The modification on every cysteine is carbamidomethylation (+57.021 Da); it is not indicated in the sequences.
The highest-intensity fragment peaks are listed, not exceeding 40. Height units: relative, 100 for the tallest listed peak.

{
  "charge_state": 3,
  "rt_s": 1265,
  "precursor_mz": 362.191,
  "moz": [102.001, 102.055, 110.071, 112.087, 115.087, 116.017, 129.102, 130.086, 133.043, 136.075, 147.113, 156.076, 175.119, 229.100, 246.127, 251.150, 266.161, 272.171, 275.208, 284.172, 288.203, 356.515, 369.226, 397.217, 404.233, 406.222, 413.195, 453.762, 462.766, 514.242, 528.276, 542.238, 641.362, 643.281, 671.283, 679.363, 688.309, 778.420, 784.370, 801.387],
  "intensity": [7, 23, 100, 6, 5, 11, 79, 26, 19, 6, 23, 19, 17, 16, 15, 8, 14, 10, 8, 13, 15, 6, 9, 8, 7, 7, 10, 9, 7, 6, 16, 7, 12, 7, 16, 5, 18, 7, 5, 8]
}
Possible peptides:
1. CLREEIHK: almost certain
Modifications: only the fixed ones
Chemical formula: C45H77N15O14S
Calculated monoisotopic mass: 1083.5495 Da
Intensity explained: 73%
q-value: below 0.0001
Source protein: Transmembrane emp24 domain-containing protein 10 (TMED10, P49755)
Species: Homo sapiens
Measured neutral mass: 1083.551 Da
Stretches of unproven order: R3-E5
Marked peaks:
ion	m/z
E immonium	102.055
H immonium	110.071
R-NH3 immonium	112.087
y1-H2O	129.102
y1-NH3	130.086
a1	133.043
y1	147.113
a2	246.127
int. IH	251.150
y2-H2O	266.161
y2	284.172
precursor-NH3(3+)	356.515
y6-H2O(2+)	397.217
y6(2+)	406.222
b3-NH3	413.195
y7-H2O(2+)	453.762
y7(2+)	462.766
int. LREE	528.276
b4-NH3	542.238
b5-NH3	671.283
b5	688.309
b6-NH3	784.370
b6	801.387

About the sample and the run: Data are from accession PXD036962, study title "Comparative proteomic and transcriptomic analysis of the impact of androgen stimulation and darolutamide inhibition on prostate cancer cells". Origin (species): Homo sapiens. Protein cleavage by trypsin. The peptide ions were fragmented by HCD; the mass spectrometer was Q Exactive Plus.